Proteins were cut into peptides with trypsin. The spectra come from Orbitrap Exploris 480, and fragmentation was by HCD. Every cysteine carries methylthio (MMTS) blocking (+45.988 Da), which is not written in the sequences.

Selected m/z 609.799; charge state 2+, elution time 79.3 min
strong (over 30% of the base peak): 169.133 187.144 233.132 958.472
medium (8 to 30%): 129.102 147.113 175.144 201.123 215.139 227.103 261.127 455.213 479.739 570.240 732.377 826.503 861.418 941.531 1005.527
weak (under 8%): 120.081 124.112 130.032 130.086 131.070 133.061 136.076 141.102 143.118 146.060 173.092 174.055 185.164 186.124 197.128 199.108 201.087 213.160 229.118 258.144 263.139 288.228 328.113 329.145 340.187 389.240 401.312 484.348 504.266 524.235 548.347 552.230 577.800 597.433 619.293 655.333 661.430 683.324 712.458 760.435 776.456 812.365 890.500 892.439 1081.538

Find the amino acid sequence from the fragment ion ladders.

The uncharged mass of the precursor at m/z 609.799 (2+) is 1217.583 Da.

Stepping through the y ions from the C-terminus, beginning from water plus a proton (19.018):
y1 147.113: +128.095 = K
y3 389.240: +242.127 = maybe E + L/I, or K + N; order not shown
y4 504.266: +115.026 = D
y5 619.293: +115.027 = D
y6 732.377: +113.084 = L/I
y7 861.418: +129.041 = E
y8 958.472: +97.054 = P
Intact peptide (MH+) less the final y ion: 260.12 = maybe L/I + M(+15.99), or P + Y; order not shown

What the steps support is (260.12 Da)PELDD(242.127 Da)K; they leave the rest open. Leu and Ile weigh the same, so both are written L.

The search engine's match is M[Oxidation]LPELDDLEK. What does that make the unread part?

260.12 = M[Oxidation]L (calculated 260.119)
242.127 = LE (calculated 242.127)
Peptide mass: 1217.585 Da (calculated).

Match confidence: 0.99
Ion assignments: 147.113: y1, 389.240: y3, 504.266: y4, 619.293: y5, 732.377: y6, 861.418: y7, 958.472: y8, 479.739: y8++, 261.127: b2, 129.102: y1-H2O, 130.086: y1-NH3, 258.144: y2-H2O, 197.128: b2-CH4SO, 233.132: a2, 577.800: parent-CH4SO++, 340.187: LPE internal, 455.213: PELD internal, 570.240: PELDD internal, 683.324: PELDDL internal